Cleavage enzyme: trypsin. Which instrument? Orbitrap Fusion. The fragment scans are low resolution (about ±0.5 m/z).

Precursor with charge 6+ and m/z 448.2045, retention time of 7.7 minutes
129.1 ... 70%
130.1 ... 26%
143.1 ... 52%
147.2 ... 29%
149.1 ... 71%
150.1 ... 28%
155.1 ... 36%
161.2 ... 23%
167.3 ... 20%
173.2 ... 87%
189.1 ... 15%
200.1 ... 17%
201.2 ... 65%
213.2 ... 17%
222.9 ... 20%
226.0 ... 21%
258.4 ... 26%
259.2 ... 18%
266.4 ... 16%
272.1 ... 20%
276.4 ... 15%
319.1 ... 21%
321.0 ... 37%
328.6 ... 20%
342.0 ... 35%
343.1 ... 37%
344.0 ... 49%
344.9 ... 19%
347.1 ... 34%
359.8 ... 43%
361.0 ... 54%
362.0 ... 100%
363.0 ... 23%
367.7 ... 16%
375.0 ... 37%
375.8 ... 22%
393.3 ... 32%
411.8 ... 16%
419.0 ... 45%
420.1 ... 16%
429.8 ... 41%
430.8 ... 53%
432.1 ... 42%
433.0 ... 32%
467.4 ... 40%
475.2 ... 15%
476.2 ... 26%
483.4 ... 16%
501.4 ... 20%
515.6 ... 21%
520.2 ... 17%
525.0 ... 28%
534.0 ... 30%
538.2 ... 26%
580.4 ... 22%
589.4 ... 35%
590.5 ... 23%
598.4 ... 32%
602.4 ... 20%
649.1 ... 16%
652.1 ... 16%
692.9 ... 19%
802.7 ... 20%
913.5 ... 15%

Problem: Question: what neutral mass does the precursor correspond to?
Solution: Subtract 1.00728 from the m/z and multiply the result by 6: 2683.183 Da.

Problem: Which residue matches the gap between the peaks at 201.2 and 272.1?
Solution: A difference of 70.9 is observed; it matches alanine (A), residue mass 71.0.

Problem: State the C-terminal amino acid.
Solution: Lysine [K].

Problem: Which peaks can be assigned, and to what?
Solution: 147.2 is y1 | 347.1 is y3 | 475.2 is y4 | 419.0 is y7²⁺ | 476.2 is y8²⁺ | 534.0 is y9²⁺ | 598.4 is y10²⁺ | 201.2 is b2 | 272.1 is b3 | 515.6 is b9²⁺ | 129.1 is y1-H2O | 173.2 is a2

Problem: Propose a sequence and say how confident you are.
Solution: AEAEENEKETAVSTEDDSHHKAEK (confidence 99%)

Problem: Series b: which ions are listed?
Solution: b2, b3 and b9.

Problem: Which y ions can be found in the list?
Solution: y1, y3, y4, y7, y8, y9 and y10.

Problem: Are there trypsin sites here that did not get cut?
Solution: Total missed: 2 (after K8 and K21).

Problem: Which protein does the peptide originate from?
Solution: SPARC-like protein 1 (SPARCL1, Q14515), residues 47 to 70.